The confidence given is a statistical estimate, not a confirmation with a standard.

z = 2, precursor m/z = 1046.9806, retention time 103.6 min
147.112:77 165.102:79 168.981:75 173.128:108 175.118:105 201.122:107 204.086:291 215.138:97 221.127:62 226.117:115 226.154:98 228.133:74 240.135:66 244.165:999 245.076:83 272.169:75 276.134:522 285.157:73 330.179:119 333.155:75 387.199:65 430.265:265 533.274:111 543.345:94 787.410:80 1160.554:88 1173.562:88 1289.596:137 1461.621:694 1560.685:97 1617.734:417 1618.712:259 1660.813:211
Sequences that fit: {"VTFQGVGDEEDEDEISVPK": "99%"}
Modified residues: none
Chemical formula: C89H137N21O37
Theoretical neutral mass: 2091.9484 Da
Bonds covered: 11 of 18
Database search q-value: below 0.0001
Protein: CD2 antigen cytoplasmic tail-binding protein 2 (CD2BP2, H9Z4B4)
Location: 6-24
Organism: Macaca mulatta
Stretches of unproven order: V1-T2, F3-Q4, G7-D8, E10-E12, D13-E14, S16-V17
Fragment assignments:
147.112 77 y1+
165.102 79 unassigned
168.981 75 unassigned
173.128 108 a2+
175.118 105 unassigned
201.122 107 b2+
204.086 291 unassigned
215.138 97 unassigned
221.127 62 unassigned
226.117 115 unassigned
226.154 98 y2-H2O+
228.133 74 unassigned
240.135 66 unassigned
244.165 999 y2+
245.076 83 int(DE)
272.169 75 unassigned
276.134 522 int(FQ)
285.157 73 int(QGV)
330.179 119 b3-H2O+
333.155 75 int(FQG)
387.199 65 unassigned
430.265 265 y4+
533.274 111 b5+
543.345 94 y5+
787.410 80 y7+
1160.554 88 y10+
1173.562 88 unassigned
1289.596 137 y11+
1461.621 694 y13+
1560.685 97 y14+
1617.734 417 y15+
1618.712 259 unassigned
1660.813 211 unassigned

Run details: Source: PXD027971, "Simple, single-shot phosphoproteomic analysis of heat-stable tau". Organisms in this study: Macaca mulatta and Rattus norvegicus. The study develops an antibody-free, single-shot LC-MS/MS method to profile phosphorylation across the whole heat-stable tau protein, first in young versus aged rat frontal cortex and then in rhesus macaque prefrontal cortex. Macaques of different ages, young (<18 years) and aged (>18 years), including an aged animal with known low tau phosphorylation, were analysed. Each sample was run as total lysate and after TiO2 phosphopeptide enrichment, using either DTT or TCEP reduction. Sample conditions: material: dorsolateral prefrontal cortex; time: 15.5 years of age; age group: young; extract: heat-stable fraction, total lysate (unenriched). Proteins were cut into peptides with trypsin. Instrument of acquisition: Q Exactive.